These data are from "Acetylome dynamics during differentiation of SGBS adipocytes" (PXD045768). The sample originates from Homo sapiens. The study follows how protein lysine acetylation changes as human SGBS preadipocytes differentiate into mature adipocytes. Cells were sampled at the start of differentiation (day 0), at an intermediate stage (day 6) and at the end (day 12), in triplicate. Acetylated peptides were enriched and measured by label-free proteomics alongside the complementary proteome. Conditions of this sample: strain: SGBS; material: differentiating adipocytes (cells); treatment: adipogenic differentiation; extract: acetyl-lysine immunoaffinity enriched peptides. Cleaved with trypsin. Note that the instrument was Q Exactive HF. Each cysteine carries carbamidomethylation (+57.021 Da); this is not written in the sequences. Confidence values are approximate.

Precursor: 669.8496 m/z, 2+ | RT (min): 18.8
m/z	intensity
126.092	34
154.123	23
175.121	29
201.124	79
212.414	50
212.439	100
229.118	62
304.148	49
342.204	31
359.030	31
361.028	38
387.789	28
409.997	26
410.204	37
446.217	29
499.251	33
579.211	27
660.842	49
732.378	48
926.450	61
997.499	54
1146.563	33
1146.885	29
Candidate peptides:
  EVLAGHGHLYSR (prob. 90%)
Elemental formula: C59H91N19O17 | Error: +0.5 ppm | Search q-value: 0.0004 | Protein's organism: Homo sapiens | Neutral mass: 1337.685 Da | Termini: one end was not made by the enzyme | Order not fixed by the main ion series: E1-V2, G5-H6, G7-S11
Fragment ions:
126.092	34	unknown
154.123	23	unknown
175.121	29	y1
201.124	79	a2
212.414	50	unknown
212.439	100	unknown
229.118	62	b2
304.148	49	unknown
342.204	31	b3
359.030	31	unknown
361.028	38	unknown
387.789	28	unknown
409.997	26	unknown
410.204	37	unknown
446.217	29	unknown
499.251	33	y9++
579.211	27	unknown
660.842	49	precursor-H2O++
732.378	48	y6
926.450	61	y8
997.499	54	y9
1146.563	33	b11-H2O
1146.885	29	unknown